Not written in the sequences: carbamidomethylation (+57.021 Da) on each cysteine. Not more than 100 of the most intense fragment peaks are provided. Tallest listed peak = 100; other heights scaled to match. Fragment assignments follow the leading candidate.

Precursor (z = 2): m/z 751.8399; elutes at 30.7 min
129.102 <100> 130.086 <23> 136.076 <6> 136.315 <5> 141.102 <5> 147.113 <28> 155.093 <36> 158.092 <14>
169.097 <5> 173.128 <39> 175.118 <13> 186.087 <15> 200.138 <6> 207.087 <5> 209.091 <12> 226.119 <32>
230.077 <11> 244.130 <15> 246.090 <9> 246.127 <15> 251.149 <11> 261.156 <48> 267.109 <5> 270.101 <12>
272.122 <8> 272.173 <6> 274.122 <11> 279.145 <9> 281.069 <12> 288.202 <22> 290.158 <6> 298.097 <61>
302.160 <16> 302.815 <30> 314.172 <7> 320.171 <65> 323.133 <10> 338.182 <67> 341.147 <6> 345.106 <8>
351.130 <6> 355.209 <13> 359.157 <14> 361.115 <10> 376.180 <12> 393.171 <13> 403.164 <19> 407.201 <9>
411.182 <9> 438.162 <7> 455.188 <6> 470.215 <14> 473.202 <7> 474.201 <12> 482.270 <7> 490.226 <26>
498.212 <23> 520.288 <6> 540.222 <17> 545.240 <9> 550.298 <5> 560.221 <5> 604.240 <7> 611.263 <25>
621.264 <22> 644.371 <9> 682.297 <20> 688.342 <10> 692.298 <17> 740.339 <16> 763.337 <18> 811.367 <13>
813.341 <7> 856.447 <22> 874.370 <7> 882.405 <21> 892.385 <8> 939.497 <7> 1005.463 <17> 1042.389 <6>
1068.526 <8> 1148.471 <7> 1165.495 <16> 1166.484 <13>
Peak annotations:
147.11 → y(1)
261.16 → y(2)
376.18 → y(3)
490.23 → y(4)
621.26 → y(5)
692.30 → y(6)
763.34 → y(7)
892.39 → y(8)
1005.46 → y(9)
1165.50 → y(10)
338.18 → b(3)
498.21 → b(4)
740.34 → b(6)
811.37 → b(7)
882.41 → b(8)
129.10 → y(1)-H2O
130.09 → y(1)-NH3
244.13 → y(2)-NH3
359.16 → y(3)-NH3
473.20 → y(4)-NH3
604.24 → y(5)-NH3
874.37 → y(8)-H2O
1148.47 → y(10)-NH3
320.17 → b(3)-H2O
173.13 → a(2)
470.22 → a(4)
272.12 → internal EAA
274.12 → internal AAM
314.17 → internal LEA
361.12 → internal MND
403.16 → internal CLE
411.18 → internal IHC
474.20 → internal CLEA
540.22 → internal HCLE
Proposed peptide: SIHCLEAAMNDNK - 0.99
Molecular formula: C60H99N19O22S2
Theoretical neutral mass: 1501.6653 Da
Mass error: -0.1 ppm
Protein's organism: Proteus mirabilis
Order not fixed by the main ion series: S1-H3

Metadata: Species in the dataset: Candida albicans and Proteus mirabilis HI4320. The digesting enzyme was trypsin. The instrument used was Q Exactive HF.